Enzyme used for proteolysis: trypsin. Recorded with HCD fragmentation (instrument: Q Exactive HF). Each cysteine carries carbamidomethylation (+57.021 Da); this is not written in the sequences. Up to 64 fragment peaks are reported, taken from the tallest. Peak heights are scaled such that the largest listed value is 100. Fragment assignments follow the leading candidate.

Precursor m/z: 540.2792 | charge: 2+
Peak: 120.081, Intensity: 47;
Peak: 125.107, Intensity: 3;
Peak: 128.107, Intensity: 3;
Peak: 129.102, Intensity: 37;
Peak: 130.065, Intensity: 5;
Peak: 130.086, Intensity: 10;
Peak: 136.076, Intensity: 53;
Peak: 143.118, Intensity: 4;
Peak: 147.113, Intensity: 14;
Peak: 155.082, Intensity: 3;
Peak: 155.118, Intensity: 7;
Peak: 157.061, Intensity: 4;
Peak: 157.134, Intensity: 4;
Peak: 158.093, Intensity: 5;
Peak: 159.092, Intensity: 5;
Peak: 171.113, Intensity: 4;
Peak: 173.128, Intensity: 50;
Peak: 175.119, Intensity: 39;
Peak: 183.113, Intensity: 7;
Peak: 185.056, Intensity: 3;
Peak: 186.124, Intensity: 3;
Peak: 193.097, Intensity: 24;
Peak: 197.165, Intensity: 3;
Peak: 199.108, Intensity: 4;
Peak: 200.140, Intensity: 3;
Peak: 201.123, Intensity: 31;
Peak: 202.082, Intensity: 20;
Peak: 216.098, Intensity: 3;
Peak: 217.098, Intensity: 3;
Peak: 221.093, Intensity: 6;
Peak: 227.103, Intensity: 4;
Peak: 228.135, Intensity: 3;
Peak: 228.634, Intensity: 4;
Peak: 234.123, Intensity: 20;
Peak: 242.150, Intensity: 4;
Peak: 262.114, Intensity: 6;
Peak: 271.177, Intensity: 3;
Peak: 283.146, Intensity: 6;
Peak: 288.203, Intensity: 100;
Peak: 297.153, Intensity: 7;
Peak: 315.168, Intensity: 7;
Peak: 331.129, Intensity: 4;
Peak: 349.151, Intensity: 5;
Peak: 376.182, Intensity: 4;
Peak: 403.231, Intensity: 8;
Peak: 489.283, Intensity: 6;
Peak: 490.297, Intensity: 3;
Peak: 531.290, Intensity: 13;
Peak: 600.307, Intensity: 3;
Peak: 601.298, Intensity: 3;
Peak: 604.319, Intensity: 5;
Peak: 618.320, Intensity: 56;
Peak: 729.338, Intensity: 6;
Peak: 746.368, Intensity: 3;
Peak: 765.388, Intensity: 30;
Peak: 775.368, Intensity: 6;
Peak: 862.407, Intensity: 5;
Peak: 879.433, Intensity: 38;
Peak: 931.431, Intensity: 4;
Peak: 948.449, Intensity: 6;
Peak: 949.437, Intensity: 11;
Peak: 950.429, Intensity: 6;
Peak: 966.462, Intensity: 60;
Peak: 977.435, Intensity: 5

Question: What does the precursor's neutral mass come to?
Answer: Computed: 1078.544 Da. Method: (m/z − 1.00728) × 2.

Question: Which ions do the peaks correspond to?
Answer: {"y1": 175.119, "y2": 288.203, "y3": 403.231, "y4": 531.290, "y5": 618.320, "y6": 765.388, "y7": 879.433, "y8": 966.462, "b2": 201.123, "b3": 315.168, "y1-NH3": 158.093, "y2-NH3": 271.177, "y5-H2O": 600.307, "y5-NH3": 601.298, "y7-NH3": 862.407, "y8-H2O": 948.449, "y8-NH3": 949.437, "b2-H2O": 183.113, "b3-H2O": 297.153, "a2": 173.128, "internal SN": 202.082, "internal SQ": 216.098, "internal SNF": 349.151, "F immonium": 120.081}

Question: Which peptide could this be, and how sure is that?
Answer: ISNFSQDIR [very high]

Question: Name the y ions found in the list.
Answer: y1, y2, y3, y4, y5, y6, y7 and y8.

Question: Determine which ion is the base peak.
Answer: The m/z 288.203 peak is y2, meaning the last 2 residues (IR), charge 1+.

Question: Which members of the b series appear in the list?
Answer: b2 and b3.